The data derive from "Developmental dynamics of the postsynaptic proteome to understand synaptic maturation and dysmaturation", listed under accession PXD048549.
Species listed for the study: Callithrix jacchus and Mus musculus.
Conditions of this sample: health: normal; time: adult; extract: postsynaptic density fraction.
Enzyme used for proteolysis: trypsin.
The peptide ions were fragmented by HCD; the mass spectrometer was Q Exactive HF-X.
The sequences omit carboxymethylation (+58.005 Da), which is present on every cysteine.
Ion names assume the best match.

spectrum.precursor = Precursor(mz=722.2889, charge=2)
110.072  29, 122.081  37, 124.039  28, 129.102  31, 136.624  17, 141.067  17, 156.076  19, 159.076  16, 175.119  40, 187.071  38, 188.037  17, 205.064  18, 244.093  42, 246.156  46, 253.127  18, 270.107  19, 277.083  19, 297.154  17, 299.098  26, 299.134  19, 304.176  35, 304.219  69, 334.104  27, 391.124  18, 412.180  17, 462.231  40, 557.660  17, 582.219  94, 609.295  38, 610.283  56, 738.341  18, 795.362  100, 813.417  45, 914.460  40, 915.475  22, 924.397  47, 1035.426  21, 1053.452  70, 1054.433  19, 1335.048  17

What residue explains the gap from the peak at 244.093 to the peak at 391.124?
The step is 147.031; methionine (M) with oxidation has residue mass 147.035 and matches it.

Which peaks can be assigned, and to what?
[(175.119, "y1"), (246.156, "y2"), (462.231, "y4"), (609.295, "y5"), (738.341, "y6"), (795.362, "y7"), (924.397, "y8"), (1053.452, "y9"), (187.071, "b2"), (244.093, "b3"), (391.124, "b4"), (1035.426, "y9-H2O"), (159.076, "a2"), (205.064, "int(GM[Oxidation])"), (277.083, "int(M[Oxidation]E)"), (334.104, "int(EGM[Oxidation])")]

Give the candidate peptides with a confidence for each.
1) GEGM[Oxidation]EEGEFSEAR 0.99